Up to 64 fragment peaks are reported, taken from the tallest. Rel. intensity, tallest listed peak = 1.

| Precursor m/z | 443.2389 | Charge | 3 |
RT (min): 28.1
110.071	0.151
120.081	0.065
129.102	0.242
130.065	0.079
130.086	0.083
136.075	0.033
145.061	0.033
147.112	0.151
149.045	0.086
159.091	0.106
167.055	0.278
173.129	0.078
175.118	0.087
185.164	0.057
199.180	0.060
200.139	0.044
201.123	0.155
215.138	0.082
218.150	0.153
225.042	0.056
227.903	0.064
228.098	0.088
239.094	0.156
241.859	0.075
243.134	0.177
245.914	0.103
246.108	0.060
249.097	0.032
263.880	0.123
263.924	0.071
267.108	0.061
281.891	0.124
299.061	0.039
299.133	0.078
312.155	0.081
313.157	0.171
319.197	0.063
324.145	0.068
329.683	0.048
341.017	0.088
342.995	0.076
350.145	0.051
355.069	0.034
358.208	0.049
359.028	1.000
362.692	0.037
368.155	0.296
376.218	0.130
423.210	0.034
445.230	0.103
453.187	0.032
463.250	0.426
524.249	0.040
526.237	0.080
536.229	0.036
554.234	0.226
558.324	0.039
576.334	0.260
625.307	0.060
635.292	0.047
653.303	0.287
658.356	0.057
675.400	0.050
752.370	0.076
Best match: TEHWVVLSGTAK [0.99]
Molecular formula: C60H94N16O18 | Calculated monoisotopic mass: 1326.6932 Da | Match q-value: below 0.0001 | Observed mass: 1326.695 Da
Assignments:
110.071	0.151 <imm(H)>
120.081	0.065 <?>
129.102	0.242 <y1-H2O>
130.065	0.079 <?>
130.086	0.083 <y1-NH3>
136.075	0.033 <?>
145.061	0.033 <?>
147.112	0.151 <y1>
149.045	0.086 <?>
159.091	0.106 <imm(W)>
167.055	0.278 <?>
173.129	0.078 <?>
175.118	0.087 <?>
185.164	0.057 <?>
199.180	0.060 <?>
200.139	0.044 <y2-H2O>
201.123	0.155 <y2-NH3>
215.138	0.082 <?>
218.150	0.153 <y2>
225.042	0.056 <?>
227.903	0.064 <?>
228.098	0.088 <internal SGT-H2O>
239.094	0.156 <?>
241.859	0.075 <?>
243.134	0.177 <?>
245.914	0.103 <?>
246.108	0.060 <internal SGT>
249.097	0.032 <?>
263.880	0.123 <?>
263.924	0.071 <?>
267.108	0.061 <?>
281.891	0.124 <?>
299.061	0.039 <?>
299.133	0.078 <?>
312.155	0.081 <?>
313.157	0.171 <?>
319.197	0.063 <y3>
324.145	0.068 <?>
329.683	0.048 <?>
341.017	0.088 <?>
342.995	0.076 <?>
350.145	0.051 <b3-H2O>
355.069	0.034 <?>
358.208	0.049 <y4-H2O>
359.028	1.000 <?>
362.692	0.037 <?>
368.155	0.296 <b3>
376.218	0.130 <y4>
423.210	0.034 <internal HWV>
445.230	0.103 <?>
453.187	0.032 <internal EHW>
463.250	0.426 <y5>
524.249	0.040 <?>
526.237	0.080 <a4>
536.229	0.036 <b4-H2O>
554.234	0.226 <b4>
558.324	0.039 <y6-H2O>
576.334	0.260 <y6>
625.307	0.060 <a5>
635.292	0.047 <b5-H2O>
653.303	0.287 <b5>
658.356	0.057 <?>
675.400	0.050 <y7>
752.370	0.076 <b6>

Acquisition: Enzymatic digestion was performed using trypsin. For these measurements the instrument was Q Exactive and fragmentation was done by HCD.